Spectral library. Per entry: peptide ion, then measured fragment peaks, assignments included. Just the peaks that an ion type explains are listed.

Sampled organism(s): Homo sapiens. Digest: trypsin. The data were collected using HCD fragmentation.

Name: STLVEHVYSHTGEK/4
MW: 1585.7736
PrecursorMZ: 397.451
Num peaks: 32
110.072 73 immonium H
129.103 26 y1-18
130.087 21 y1-17
136.076 23 immonium Y
147.113 29 y1
161.092 69 a2
185.165 79 internal LV-28
187.145 69 internal TL-28
189.087 47 b2
197.129 31 internal TL-18
209.140 25 internal HV-28
213.160 24 internal LV
215.140 15 internal TL
237.135 27 internal HV
249.099 54 internal EH-18
267.109 52 internal EH
333.177 27 y3
348.168 23 internal VEH-18
366.178 67 internal VEH
429.211 33 y11^3
434.226 57 y4
466.906 31 y12^3
520.253 21 y9-18^2
529.257 87 y9^2
571.285 24 y5
584.774 47 y10-18^2
593.780 38 y10^2
643.314 59 y11^2
658.318 48 y6
803.367 20 y7-18
821.380 100 y7
920.449 62 y8
Certainty: 99%